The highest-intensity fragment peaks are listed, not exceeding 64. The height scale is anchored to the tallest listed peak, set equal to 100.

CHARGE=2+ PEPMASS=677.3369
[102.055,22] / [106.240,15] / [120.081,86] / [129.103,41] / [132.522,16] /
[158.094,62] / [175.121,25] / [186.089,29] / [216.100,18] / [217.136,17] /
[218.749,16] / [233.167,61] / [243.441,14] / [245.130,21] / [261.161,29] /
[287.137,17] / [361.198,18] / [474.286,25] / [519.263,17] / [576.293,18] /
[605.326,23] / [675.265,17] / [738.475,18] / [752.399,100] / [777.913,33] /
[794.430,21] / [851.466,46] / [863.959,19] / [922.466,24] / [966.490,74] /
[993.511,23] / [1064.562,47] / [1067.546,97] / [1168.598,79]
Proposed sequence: NATTDVFMLWR, very strong, 99%
Modifications: none; Chemical formula: C61H92N16O17S; Theoretical neutral mass: 1352.6547 Da; Share of listed intensity explained: 59%; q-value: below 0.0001; Protein: lipoate--protein ligase (C3Y92_04435, A0A4P6HYU1); Location: 24-34; Order not shown by the fragments: N1-A2
Peaks accounted for:
175.12 → y1+
361.20 → y2+
474.29 → y3+
605.33 → y4+
752.40 → y5+
851.47 → y6+
966.49 → y7+
1067.55 → y8+
1168.60 → y9+
186.09 → b2+
287.14 → b3+
576.29 → y9-NH3++
158.09 → a2+
120.08 → F immonium

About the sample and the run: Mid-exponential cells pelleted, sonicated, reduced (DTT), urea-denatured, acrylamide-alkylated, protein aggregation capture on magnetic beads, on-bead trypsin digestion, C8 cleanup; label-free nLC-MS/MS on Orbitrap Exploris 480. Sample details: material: cells; genotype: wild type; treatment: electron donor: ethanol; dose: 20 mM; medium: sulfate basal medium with cobalt and vitamin B12; time: mid-exponential phase. Digestion was done with trypsin. Instrument: Orbitrap Exploris 480; fragmentation: HCD.